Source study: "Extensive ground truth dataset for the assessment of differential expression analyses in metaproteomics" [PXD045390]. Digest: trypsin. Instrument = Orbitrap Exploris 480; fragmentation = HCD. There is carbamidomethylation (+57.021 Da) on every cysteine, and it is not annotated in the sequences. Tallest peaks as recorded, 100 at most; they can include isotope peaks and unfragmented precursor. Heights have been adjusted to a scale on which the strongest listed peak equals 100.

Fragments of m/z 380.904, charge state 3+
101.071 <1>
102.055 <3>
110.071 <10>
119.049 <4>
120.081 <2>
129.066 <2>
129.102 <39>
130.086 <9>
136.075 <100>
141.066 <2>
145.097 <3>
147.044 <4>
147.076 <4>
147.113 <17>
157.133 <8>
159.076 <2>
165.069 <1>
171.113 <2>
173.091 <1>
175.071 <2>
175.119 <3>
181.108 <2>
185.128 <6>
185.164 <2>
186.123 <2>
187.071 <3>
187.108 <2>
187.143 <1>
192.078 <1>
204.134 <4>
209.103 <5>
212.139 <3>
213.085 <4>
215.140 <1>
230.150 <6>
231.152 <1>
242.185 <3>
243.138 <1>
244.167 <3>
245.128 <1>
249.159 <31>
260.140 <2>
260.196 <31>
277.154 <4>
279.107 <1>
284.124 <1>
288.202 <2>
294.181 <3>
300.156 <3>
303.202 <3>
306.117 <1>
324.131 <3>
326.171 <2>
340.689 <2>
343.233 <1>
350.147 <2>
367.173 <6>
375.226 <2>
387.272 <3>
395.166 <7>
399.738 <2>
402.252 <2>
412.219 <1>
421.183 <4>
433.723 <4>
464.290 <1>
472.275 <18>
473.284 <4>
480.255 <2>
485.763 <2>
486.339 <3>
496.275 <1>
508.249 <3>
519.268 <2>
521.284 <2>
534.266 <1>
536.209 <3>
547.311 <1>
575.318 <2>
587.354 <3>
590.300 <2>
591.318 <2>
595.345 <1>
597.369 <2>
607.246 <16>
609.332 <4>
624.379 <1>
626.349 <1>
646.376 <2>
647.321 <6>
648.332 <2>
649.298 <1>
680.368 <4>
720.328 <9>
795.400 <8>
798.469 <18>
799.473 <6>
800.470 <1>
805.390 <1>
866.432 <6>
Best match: ITKPGEIVVGK
Match confidence: low, 50%
Other candidates: LTKPGEIVVGK, low, 50%
I/L variants: identical fragment masses.
Precursor neutral mass: 1139.690 Da
Fragment assignments for the first candidate: 102.06 Imm-E | 129.10 y1-H2O | 130.09 y1-NH3 | 147.11 y1 | 186.12 y2-H2O | 187.11 y2-NH3 | 187.14 a2 | 204.13 y2 | 215.14 b2 | 249.16 b5(2+) | 303.20 y3 | 343.23 b3 | 375.23 p-NH3(3+) | 399.74 y8(2+) | 626.35 b6 | 798.47 y8 | 799.47 y8 isotope | 800.47 y8 2nd isotope
Looks chimeric with: YLADAHPDIK (3+), giving 260.20 y2 | 277.15 b2 | 472.28 y4 | 609.33 y5 | 680.37 y6 | 795.40 y7 | 866.43 y8